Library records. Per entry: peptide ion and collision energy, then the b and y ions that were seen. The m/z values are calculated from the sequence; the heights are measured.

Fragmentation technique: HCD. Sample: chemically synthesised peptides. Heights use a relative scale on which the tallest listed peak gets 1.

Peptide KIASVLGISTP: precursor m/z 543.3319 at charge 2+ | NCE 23
116.0706:1.000 y1
217.1183:0.220 y2
242.1863:0.020 b2
304.1503:0.080 y3
313.2234:0.020 b3
335.2183:0.010 b7^2
391.7604:0.100 b8^2
400.2554:0.020 b4
435.2764:0.040 b9^2
474.2558:0.030 y5
485.8002:0.040 b10^2
499.3239:0.070 b5
587.3399:0.030 y6
612.4079:0.090 b6
669.4294:0.080 b7
782.5134:0.230 b8
869.5455:0.120 b9
970.5931:0.440 b10

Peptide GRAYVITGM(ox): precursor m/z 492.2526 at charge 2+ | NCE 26
166.0532:0.700 y1
214.1299:0.010 b2
223.0747:0.790 y2
324.1224:0.640 y3
330.6950:0.010 b6^2
381.2189:0.020 b7^2
409.7296:0.010 b8^2
437.2065:0.120 y4
448.2303:0.060 b4
536.2748:0.020 y5
547.2987:0.310 b5
660.3828:1.000 b6
761.4304:0.720 b7
818.4519:0.480 b8

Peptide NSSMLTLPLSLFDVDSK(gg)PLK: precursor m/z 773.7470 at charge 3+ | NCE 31
147.1128:0.070 y1
202.0822:0.420 b2
260.1969:0.020 y2
289.1143:0.100 b3
357.2496:0.290 y3
581.8088:0.060 y9^2
599.3875:0.070 y4
634.2865:0.050 b6
681.8668:0.040 y11^2
686.4196:0.200 y5
738.4089:0.020 y12^2
747.3705:0.060 b7
786.9352:1.000 y13^2
801.4465:0.290 y6
843.4772:0.250 y14^2
894.0011:0.060 y15^2
900.5149:0.190 y7
1015.5419:0.370 y8
1162.6102:0.400 y9
1275.6943:0.130 y10
1362.7263:0.160 y11
1572.8632:0.220 y13